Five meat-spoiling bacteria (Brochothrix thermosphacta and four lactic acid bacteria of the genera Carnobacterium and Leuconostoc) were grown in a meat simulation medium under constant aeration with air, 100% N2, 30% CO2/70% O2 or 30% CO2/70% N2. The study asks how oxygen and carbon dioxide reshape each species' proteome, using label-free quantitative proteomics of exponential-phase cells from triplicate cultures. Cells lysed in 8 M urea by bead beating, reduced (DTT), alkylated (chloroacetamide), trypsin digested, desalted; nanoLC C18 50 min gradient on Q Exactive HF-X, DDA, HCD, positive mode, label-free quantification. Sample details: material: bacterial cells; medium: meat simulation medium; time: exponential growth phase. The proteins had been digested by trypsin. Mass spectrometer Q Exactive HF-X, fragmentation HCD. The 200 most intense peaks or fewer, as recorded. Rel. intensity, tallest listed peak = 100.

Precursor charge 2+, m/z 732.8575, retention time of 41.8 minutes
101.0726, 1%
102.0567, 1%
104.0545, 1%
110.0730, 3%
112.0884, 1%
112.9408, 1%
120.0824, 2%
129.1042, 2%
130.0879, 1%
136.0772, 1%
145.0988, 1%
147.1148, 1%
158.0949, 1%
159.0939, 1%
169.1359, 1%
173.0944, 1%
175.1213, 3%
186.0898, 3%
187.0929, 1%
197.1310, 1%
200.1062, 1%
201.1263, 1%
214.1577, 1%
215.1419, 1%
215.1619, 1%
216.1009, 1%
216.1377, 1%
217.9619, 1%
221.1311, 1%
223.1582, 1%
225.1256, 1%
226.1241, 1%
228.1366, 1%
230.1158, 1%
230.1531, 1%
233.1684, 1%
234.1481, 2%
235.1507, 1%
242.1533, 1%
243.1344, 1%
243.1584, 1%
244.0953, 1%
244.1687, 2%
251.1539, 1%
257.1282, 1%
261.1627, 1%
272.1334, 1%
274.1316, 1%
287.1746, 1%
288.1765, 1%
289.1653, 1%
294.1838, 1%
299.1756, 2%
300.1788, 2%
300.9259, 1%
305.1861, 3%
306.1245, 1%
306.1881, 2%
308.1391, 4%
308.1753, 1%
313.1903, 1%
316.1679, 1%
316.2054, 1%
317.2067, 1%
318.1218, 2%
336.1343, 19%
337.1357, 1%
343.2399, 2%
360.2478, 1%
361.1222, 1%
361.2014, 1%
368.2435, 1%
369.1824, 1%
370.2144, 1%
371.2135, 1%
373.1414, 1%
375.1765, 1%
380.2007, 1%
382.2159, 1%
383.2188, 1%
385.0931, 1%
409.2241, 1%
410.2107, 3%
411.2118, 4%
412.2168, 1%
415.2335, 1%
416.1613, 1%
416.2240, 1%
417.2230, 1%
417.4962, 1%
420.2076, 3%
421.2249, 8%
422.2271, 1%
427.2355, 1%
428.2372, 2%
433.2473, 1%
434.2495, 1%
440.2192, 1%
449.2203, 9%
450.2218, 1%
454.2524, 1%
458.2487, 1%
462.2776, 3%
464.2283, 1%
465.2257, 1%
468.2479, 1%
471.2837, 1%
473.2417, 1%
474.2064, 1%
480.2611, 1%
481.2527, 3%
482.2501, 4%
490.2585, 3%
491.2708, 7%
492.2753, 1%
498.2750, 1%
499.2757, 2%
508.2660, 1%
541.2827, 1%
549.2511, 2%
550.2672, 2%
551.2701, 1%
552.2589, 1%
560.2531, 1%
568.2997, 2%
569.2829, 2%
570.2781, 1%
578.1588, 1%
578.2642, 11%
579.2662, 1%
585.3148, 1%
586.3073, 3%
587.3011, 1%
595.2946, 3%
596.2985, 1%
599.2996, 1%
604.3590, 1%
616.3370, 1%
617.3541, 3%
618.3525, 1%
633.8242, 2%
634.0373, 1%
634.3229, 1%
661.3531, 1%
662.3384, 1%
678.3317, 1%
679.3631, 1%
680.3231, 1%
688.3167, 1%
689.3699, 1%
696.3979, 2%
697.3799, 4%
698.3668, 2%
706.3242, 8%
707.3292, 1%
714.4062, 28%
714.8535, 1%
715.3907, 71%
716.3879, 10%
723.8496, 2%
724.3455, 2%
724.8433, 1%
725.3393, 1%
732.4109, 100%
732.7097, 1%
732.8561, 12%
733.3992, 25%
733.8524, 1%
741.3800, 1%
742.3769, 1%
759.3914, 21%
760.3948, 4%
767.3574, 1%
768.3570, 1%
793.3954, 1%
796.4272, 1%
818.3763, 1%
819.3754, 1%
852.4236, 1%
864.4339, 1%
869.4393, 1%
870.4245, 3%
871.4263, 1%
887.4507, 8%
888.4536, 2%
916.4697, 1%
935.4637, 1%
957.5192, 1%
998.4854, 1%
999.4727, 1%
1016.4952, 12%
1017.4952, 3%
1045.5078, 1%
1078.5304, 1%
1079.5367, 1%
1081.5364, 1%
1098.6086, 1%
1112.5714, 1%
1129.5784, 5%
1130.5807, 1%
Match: (pyro)-QSHLEQPLEMNR
P(correct): 99%
Formula: C61H97N19O21S
Precursor error: +12.1 ppm
Matched intensity: 31%
Bonds covered: 10 of 11
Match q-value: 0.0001
Observed mass: 1463.700 Da
Peak assignments: y1 = 175.1213, y2 = 289.1653, y3 = 420.2076, y4 = 549.2511, y5 = 662.3384, y6 = 759.3914, y6++ = 380.2007, y7 = 887.4507, y8 = 1016.4952, y9 = 1129.5784, y10++ = 633.8242, b3 = 336.1343, b4 = 449.2203, b5 = 578.2642, b6 = 706.3242, b8 = 916.4697, b9 = 1045.5078, y1-NH3 = 158.0949, y6-H2O = 741.3800, y7-H2O = 869.4393, y7-NH3 = 870.4245, y8-H2O = 998.4854, y8-NH3 = 999.4727, b3-H2O = 318.1218, b5-H2O = 560.2531, b6-H2O = 688.3167, a3 = 308.1391, a4 = 421.2249, a5 = 550.2672, a6 = 678.3317, precursor-H2O++ = 723.8496, precursor-NH3++ = 724.3455, precursor++ = 732.8561, LEQP internal = 468.2479, immonium Q = 101.0726, immonium E = 102.0567, immonium M = 104.0545, immonium H = 110.0730, immonium R-NH3 = 112.0884, b3 isotope = 337.1357, a4 isotope = 422.2271, b4 isotope = 450.2218, a5 isotope = 551.2701, b5 isotope = 579.2662, y10++ isotope = 634.3229, b6 isotope = 707.3292, precursor-NH3++ isotope = 724.8433, precursor-NH3++ 2nd isotope = 725.3393, y6 isotope = 760.3948, y7-NH3 isotope = 871.4263, y7 isotope = 888.4536, y8 isotope = 1017.4952, y9 isotope = 1130.5807